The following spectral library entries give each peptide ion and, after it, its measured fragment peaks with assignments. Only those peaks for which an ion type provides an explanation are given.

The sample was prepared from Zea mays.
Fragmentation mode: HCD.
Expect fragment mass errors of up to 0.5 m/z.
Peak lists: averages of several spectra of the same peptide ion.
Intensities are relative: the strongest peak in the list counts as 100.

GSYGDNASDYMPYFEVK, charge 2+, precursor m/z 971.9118
130.08 ... 8 "y1-17"
136.00 ... 64 "imm. Y"
147.14 ... 14 "y1"
246.19 ... 14 "y2"
290.10 ... 9 "b3-18"
357.29 ... 17 "y3-18"
375.32 ... 11 "y3"
462.30 ... 10 "b5-18"
522.45 ... 24 "y4"
523.41 ... 7 "y4 13C"
577.24 ... 10 "b6-17"
648.30 ... 11 "b7-17"
665.34 ... 10 "b7"
685.43 ... 8 "y5"
723.49 ... 8 "y12-18^2"
782.50 ... 100 "y6"
783.50 ... 45 "y6 13C"
913.51 ... 25 "y7"
1076.56 ... 28 "y8"
1077.57 ... 13 "y8 13C"
1191.53 ... 14 "y9"
1192.59 ... 11 "y9 13C"
1278.62 ... 39 "y10"
1279.62 ... 29 "y10 13C"
1349.72 ... 14 "y11"
1350.67 ... 12 "y11 13C"
1463.77 ... 8 "y12"
Reliability: confident

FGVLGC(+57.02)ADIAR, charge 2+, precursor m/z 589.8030
545.21 ... 12 "y5"
705.29 ... 16 "y6 or b7"
745.39 ... 6 "y7-17"
762.34 ... 100 "y7"
763.31 ... 34 "y7 13C"
875.38 ... 56 "y8"
1031.45 ... 11 "y10"
Reliability: confident